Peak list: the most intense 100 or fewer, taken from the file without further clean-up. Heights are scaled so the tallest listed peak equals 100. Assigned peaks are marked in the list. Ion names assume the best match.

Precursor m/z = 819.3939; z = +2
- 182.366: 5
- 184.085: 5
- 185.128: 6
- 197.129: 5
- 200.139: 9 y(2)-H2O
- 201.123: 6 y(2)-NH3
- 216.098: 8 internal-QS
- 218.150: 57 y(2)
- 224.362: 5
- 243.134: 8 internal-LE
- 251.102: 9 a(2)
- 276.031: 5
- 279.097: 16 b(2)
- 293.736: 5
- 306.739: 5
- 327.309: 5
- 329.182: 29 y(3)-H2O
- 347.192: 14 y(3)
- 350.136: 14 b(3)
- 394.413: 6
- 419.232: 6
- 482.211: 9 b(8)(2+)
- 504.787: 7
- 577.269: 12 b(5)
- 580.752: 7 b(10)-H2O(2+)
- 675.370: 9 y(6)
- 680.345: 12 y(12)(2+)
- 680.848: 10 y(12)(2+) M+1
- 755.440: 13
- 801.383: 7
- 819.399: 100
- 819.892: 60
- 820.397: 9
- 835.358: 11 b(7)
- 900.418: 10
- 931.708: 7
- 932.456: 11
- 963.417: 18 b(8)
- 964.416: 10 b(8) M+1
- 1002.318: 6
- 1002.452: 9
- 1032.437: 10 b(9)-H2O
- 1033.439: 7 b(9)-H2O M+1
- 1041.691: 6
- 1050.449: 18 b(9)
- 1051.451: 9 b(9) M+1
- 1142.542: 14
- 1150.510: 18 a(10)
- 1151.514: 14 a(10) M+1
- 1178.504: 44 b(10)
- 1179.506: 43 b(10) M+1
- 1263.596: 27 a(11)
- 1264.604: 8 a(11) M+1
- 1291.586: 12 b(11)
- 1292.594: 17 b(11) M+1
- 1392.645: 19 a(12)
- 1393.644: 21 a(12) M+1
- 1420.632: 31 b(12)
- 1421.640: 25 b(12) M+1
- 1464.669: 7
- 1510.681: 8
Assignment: YDAAREEQSQLEAK (prob. 0.99)
Elemental formula: C68H108N20O27 | Calculated monoisotopic mass: 1636.7693 Da | Error: +2.4 ppm | Intensity explained: 64% | Bonds covered: 9 of 13 | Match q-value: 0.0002 | Source protein: Transcription elongation factor GreA (greA, Q8KCH5) | Protein positions: 49-62 | Observed mass: 1636.773 Da | Residues whose order the peaks leave open: Y1-D2, A4-R5, A13-K14

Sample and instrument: Sampled organism(s): Chlorobaculum tepidum TLS. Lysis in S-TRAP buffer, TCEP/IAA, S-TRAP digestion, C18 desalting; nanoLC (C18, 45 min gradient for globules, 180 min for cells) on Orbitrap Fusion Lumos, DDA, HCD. Sample conditions: material: whole cell lysate; time: 20 hours post incubation. Digested with trypsin. Spectra were acquired by HCD fragmentation.